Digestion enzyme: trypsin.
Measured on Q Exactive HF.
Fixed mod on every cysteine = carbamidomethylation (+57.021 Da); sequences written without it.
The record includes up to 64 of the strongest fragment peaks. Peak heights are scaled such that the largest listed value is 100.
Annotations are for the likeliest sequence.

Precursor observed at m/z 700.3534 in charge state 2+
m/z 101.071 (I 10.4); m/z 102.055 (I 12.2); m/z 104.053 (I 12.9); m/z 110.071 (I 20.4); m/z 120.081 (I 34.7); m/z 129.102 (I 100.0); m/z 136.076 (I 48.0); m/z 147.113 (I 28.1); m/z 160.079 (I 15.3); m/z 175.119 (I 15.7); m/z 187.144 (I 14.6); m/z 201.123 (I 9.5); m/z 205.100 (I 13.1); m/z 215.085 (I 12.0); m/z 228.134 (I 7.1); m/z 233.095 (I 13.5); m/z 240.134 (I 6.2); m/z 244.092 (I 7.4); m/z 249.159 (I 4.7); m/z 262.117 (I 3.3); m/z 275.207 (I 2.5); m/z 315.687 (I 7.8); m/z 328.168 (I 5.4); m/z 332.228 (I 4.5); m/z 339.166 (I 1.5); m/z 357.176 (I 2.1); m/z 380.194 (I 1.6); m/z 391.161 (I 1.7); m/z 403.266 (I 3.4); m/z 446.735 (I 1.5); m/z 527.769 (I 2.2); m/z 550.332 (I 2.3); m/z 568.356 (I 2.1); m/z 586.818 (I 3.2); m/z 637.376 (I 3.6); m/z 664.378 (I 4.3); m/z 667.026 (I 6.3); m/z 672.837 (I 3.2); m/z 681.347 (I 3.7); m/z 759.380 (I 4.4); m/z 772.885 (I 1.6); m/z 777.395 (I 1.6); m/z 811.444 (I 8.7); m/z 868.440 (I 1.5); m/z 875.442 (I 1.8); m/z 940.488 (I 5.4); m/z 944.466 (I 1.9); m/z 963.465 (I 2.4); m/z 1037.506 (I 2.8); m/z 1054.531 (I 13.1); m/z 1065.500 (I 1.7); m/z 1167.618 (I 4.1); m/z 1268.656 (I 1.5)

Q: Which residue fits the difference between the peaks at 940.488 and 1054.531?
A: Gap 114.043: asparagine (N), residue mass 114.043.

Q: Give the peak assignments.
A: y1 +K = 147.113; y2 +K = 275.207; y3 +G = 332.228; y4 +A = 403.266; y5 +F = 550.332; y6 +N = 664.378; y7 +F = 811.444; y8 +E = 940.488; y9 +N = 1054.531; y9++ = 527.769; y10 +I = 1167.618; y11 +T = 1268.656; b2 +MT = 233.095; y1-H2O = 129.102; y9-NH3 = 1037.506; b2-H2O = 215.085; b3-H2O = 328.168; a2 = 205.100; internal INE-H2O = 339.166; internal INE = 357.176; internal NEF = 391.161; Imm-E = 102.055; Imm-M = 104.053; Imm-F = 120.081

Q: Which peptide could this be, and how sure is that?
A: MTINEFNFAGKK (confident, 99%)

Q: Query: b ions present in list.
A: b2.

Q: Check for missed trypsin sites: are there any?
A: It contains 1, located after K11.

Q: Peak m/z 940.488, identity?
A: The peak at m/z 940.488 is y8: the last 8 residues (EFNFAGKK), charge 1+.

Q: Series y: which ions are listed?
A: y1, y2, y3, y4, y5, y6, y7, y8, y9, y10 and y11.